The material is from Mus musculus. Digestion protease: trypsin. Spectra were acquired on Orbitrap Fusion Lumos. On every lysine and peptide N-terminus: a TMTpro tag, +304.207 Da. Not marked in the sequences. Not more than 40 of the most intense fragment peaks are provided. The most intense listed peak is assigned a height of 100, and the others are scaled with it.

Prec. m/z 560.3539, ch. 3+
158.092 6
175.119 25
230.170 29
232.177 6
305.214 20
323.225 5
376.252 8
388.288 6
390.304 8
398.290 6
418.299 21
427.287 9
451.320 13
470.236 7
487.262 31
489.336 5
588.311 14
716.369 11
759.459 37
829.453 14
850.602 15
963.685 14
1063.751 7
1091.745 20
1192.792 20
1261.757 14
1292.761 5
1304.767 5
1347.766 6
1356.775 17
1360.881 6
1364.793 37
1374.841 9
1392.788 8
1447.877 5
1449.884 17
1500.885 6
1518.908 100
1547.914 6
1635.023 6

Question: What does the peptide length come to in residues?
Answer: Length: 10 residues.

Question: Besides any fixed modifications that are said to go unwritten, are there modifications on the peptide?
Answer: Modifications to report: none.

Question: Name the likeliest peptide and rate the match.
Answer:
- IKLQTPASGR: 0.99

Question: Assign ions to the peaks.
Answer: 487.262 y5, 175.119 y1, 418.299 b1, 1192.792 b5, 1091.745 b4, 305.214 tag ion, 850.602 b2, 1261.757 y9, 829.453 y8, 963.685 b3, 588.311 y6, 716.369 y7, 390.304 a1, 470.236 y5-NH3, 1063.751 a4, 158.092 y1-NH3, 1360.881 b7